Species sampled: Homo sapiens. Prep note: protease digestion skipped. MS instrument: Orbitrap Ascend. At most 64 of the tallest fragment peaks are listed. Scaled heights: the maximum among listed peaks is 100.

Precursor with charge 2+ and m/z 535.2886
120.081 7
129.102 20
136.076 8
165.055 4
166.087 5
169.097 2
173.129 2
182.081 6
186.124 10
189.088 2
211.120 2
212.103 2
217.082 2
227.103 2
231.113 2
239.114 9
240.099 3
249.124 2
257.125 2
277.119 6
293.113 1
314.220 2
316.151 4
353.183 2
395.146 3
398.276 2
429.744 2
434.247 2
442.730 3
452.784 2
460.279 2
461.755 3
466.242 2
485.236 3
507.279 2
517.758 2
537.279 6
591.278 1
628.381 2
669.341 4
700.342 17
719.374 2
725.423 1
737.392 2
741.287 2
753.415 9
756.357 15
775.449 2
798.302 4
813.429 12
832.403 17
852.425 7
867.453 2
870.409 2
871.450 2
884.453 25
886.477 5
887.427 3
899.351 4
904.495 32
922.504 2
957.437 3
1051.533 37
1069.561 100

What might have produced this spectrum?
GKKGKEFEF
Conf.: secure
Runners-up: nothing close

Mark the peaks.
904.50 is b(8), 884.45 is y(7), 756.36 is y(6), 186.12 is b(2), 120.08 is imm. F, 277.12 is y(2)-18, 886.48 is b(8)-18, 166.09 is y(1), 442.73 is y(7)^2, 775.45 is b(7), 314.22 is b(3), 169.10 is b(2)-17, 628.38 is b(6)
Apparently also in the isolation window: QQIYARQY (2+, m/z 535.28): 182.08 is y(1), 257.13 is b(2), 466.24 is y(3), 537.28 is y(4), 700.34 is y(5), 813.43 is y(6)